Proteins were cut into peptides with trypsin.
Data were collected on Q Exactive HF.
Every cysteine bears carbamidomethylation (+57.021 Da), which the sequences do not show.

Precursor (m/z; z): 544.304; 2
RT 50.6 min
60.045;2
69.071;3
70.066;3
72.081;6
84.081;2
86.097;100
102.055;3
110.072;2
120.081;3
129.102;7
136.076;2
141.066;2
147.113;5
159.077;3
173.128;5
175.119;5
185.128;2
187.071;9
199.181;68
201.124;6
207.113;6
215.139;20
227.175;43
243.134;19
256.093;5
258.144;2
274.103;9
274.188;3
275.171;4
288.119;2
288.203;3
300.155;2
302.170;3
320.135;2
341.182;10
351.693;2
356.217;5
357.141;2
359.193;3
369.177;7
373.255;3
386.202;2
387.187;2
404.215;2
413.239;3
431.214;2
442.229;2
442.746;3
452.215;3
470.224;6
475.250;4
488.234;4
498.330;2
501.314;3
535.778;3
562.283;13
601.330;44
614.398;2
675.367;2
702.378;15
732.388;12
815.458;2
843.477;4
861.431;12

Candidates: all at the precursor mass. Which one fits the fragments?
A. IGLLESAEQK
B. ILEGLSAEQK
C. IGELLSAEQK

The answer is B. Matched fragment ions of the b and y series: 5 for A, 12 for B and 8 for C.

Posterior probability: 0.99
Peak identities: 60.045 (imm S), 84.081 (imm K-NH3), 86.097 (imm L/I), 102.055 (imm E), 129.102 (y1-H2O), 141.066 (internal SA-H2O), 147.113 (y1), 159.077 (internal SA), 173.128 (internal LS-CO), 199.181 (a2), 201.124 (internal LS), 215.139 (internal LE-CO), 227.175 (b2), 243.134 (internal LE), 258.144 (y2-NH3), 275.171 (y2), 288.119 (internal SAE), 300.155 (internal LEG), 356.217 (b3), 386.202 (y3-H2O), 387.187 (y3-NH3), 404.215 (y3), 413.239 (b4), 431.214 (y8++), 475.250 (y4), 562.283 (y5), 675.367 (y6), 732.388 (y7), 861.431 (y8)
Likely interfering peptide: ADSLTPSELR (2+), giving 175.119 (y1), 187.071 (b2), 274.103 (b3), 288.203 (y2), 488.234 (b5), 601.330 (y5), 702.378 (y6), 815.458 (y7)